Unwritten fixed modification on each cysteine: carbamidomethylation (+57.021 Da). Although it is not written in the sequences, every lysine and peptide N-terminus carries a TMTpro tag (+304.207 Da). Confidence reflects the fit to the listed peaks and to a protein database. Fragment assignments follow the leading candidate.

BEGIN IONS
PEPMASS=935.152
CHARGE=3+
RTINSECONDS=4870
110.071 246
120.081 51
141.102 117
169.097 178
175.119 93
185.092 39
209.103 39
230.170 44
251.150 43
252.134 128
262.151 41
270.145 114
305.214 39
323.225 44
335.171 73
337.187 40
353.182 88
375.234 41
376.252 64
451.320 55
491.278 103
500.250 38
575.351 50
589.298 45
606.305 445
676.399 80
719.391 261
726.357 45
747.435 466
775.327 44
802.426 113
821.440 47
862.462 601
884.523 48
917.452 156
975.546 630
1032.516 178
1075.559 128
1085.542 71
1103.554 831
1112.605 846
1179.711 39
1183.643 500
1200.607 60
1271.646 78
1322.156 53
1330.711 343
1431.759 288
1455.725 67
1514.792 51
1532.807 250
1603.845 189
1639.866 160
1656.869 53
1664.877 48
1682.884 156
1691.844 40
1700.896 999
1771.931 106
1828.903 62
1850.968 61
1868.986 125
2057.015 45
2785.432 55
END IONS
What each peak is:
m/z 175.119: y1
m/z 262.151: y2
m/z 375.234: y3
m/z 575.351: y5
m/z 676.399: y6
m/z 747.435: y7
m/z 862.462: y8
m/z 975.546: y9
m/z 1112.605: y10
m/z 1183.643: y11
m/z 1330.711: y12
m/z 1431.759: y13
m/z 1532.807: y14
m/z 1603.845: y15
m/z 802.426: y15++
m/z 1700.896: y16
m/z 1771.931: y17
m/z 1868.986: y18
m/z 376.252: b1
m/z 491.278: b2
m/z 606.305: b3
m/z 719.391: b4
m/z 1032.516: b7
m/z 1103.554: b8
m/z 1200.607: b9
m/z 1271.646: b10
m/z 1691.844: b14
m/z 1828.903: b15
m/z 2057.015: b17
m/z 1514.792: y14-H2O
m/z 1682.884: y16-H2O
m/z 1850.968: y18-H2O
m/z 917.452: b6-H2O
m/z 1085.542: b8-H2O
m/z 1455.725: b12-H2O
m/z 1075.559: a8
m/z 141.102: int(PA-CO)
m/z 169.097: int(PA)
m/z 209.103: int(AH)
m/z 251.150: int(HL)
m/z 252.134: int(PAT-H2O)
m/z 270.145: int(PAT)
m/z 337.187: int(PAPA)
m/z 589.298: int(PATTFA)
m/z 110.071: immonium H
m/z 120.081: immonium F
m/z 305.214: cleaved tag
Best candidate: ADDLTDPAPATTFAHLDATTVLSR - secure, 99%
PTMs: only the fixed ones
Elemental formula: C116[13C]7H196N30[15N]2O42
Calculated monoisotopic mass: 2802.4360 Da
Cleavages seen: 21 of 23
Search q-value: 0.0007
Measured neutral mass: 2802.434 Da
Peptide ends: one end was not made by the enzyme
Residues whose order the peaks leave open: T5-D6, T20-V21

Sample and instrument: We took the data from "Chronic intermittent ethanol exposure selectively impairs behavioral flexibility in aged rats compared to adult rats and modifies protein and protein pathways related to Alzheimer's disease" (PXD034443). Sample source (organism): Rattus norvegicus. Sample conditions: material: hippocampus; time: young adult (8 weeks old at start); tmt mix: ethanol gavage and water gavage rats; fraction: 19. Protease: trypsin. Measured on Q Exactive HF.